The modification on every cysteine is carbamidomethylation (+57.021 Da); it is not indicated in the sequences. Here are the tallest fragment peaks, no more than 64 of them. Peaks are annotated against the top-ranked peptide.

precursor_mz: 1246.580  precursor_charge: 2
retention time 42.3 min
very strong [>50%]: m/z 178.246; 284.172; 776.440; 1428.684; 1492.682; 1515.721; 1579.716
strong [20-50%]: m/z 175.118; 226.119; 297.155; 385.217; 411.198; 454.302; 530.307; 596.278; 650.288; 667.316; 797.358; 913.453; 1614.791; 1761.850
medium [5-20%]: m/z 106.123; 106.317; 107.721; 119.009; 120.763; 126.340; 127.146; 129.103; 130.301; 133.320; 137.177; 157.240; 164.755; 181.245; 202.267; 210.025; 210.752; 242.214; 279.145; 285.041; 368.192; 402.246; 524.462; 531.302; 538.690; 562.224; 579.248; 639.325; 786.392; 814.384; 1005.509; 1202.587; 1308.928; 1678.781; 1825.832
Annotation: [(175.118, "y1 +R"), (402.246, "y3 +NL"), (530.307, "y4 +Q"), (776.440, "y6 +FV"), (1005.509, "y8 +ND"), (1492.682, "y12"), (1579.716, "y13 +S"), (1678.781, "y14 +V"), (297.155, "b3 +APQ"), (368.192, "b4 +A"), (596.278, "b6 +NN"), (667.316, "b7 +A"), (814.384, "b8 +F"), (913.453, "b9 +V"), (385.217, "y3-NH3"), (1202.587, "y10-CH4SO"), (1428.684, "y12-CH4SO"), (1515.721, "y13-CH4SO"), (1614.791, "y14-CH4SO"), (1761.850, "y15-CH4SO"), (279.145, "b3-H2O"), (579.248, "b6-NH3"), (650.288, "b7-NH3"), (797.358, "b8-NH3"), (786.392, "a8"), (226.119, "PQ internal"), (411.198, "PQAN internal")]
Sequences that fit:
- APQANNAFVSPEM(ox)NNDFVQNLR (99%)
Modifications: oxidation on M13 | Chemical formula: C106H162N32O36S | Monoisotopic mass: 2491.1550 Da | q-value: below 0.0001 | Protein: TonB-dependent receptor (CTM53_00360, A0AAJ3VD87) | Location: 570-591 | Taxon: Prevotella intermedia | Measured neutral mass: 2491.145 Da

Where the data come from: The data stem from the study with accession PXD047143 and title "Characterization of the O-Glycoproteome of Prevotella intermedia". Species of origin: Prevotella intermedia ATCC 25611 = DSM 20706. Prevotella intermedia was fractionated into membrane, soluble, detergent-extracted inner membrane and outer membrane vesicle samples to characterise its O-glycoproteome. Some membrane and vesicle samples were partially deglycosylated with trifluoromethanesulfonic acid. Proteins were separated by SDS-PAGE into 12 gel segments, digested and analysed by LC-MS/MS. Sample details: strain: ATCC 25611. The proteins had been digested by trypsin. Instrument used: Orbitrap Fusion Lumos.